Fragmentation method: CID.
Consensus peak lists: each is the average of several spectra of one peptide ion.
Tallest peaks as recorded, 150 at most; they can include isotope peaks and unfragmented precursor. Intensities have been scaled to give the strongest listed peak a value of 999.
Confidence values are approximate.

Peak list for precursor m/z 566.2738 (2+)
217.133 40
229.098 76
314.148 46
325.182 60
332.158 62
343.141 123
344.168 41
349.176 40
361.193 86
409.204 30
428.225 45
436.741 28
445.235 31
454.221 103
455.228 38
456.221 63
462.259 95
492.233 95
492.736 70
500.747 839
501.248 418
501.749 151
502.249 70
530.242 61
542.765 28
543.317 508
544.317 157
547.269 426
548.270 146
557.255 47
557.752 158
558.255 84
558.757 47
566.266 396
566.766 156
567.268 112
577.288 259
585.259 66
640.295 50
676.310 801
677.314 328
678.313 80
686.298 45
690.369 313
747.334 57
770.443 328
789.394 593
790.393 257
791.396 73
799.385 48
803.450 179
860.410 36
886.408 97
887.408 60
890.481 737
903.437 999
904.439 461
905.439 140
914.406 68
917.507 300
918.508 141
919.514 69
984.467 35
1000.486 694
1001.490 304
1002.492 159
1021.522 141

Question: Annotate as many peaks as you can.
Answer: 361.19 -> y2 +WR, 547.27 -> y3 +W, 676.31 -> y4 +E, 789.39 -> y5 +I, 903.44 -> y6 +N, 1000.49 -> y7 +P, 500.75 -> y7(2+), 229.10 -> b2 +MP, 343.14 -> b3 +N, 456.22 -> b4 +I, 585.26 -> b5 +E, 344.17 -> y2-NH3, 530.24 -> y3-NH3, 886.41 -> y6-NH3, 492.23 -> y7-NH3(2+), 428.23 -> a4, 557.26 -> precursor-H2O(2+), 557.75 -> precursor-NH3(2+), 566.27 -> precursor(2+), 325.18 -> PNI internal, 454.22 -> PNIE internal, 640.30 -> PNIEW internal, 455.23 -> PNIE internal 13C, 492.74 -> y7-NH3(2+) 13C, 501.25 -> y7(2+) 13C, 501.75 -> y7(2+) 13C2, 502.25 -> y7(2+) 13C3, 548.27 -> y3 13C, 558.26 -> precursor-NH3(2+) 13C, 558.76 -> precursor-NH3(2+) 13C2, 566.77 -> precursor(2+) 13C, 567.27 -> precursor(2+) 13C2, 677.31 -> y4 13C, 678.31 -> y4 13C2, 790.39 -> y5 13C, 791.40 -> y5 13C2, 887.41 -> y6-NH3 13C, 904.44 -> y6 13C, 905.44 -> y6 13C2, 1001.49 -> y7 13C, 1002.49 -> y7 13C2

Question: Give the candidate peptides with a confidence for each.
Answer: MPNIEWWR (99%)

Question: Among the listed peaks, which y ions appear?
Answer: y2, y3, y4, y5, y6 and y7.

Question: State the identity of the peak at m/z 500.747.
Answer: At m/z 500.747: y7(2+), corresponding to the last 7 residues (PNIEWWR), charge 2+.

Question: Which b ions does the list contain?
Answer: b2, b3, b4 and b5.

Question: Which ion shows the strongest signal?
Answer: The peak at m/z 903.437 is the ion y6, which here means the last 6 residues (NIEWWR), charge 1+.